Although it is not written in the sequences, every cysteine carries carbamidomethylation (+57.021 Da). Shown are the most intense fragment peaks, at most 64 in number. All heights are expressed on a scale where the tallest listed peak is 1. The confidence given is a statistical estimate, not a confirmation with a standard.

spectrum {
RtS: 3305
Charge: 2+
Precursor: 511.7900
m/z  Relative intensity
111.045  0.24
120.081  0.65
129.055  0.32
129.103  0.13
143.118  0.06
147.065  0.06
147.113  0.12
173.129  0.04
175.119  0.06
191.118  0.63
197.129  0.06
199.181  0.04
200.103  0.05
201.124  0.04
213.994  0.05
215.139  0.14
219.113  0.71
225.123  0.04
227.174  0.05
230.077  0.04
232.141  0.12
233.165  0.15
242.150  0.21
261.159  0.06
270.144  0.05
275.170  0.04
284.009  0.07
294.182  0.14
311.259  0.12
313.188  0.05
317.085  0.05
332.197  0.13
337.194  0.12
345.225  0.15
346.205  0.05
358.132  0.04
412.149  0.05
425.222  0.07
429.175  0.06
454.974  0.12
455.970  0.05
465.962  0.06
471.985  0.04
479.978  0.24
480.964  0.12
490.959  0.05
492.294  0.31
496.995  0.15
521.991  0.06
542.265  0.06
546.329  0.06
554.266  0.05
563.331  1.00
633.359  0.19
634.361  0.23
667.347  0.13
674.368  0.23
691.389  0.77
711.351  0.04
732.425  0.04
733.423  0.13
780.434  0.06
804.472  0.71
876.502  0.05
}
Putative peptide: AFLQAFLGR - 90%
Molecular formula: C49H75N13O11; Precursor error: -5.3 ppm; Protein: Mitochondrial Rho GTPase 2 (RHOT2, Q8IXI1); Measured neutral mass: 1021.565 Da; Order not shown by the fragments: A1-F2
Marked peaks:
175.119 → y1
232.141 → y2
345.225 → y3
492.294 → y4
563.331 → y5
691.389 → y6
804.472 → y7
219.113 → b2
332.197 → b3
674.368 → y6-NH3
191.118 → a2
200.103 → internal-QA
233.165 → internal-FL-CO
242.150 → internal-LQ
261.159 → internal-FL
313.188 → internal-LQA
120.081 → immonium F

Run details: Organism: Homo sapiens. Fragmentation was done with HCD.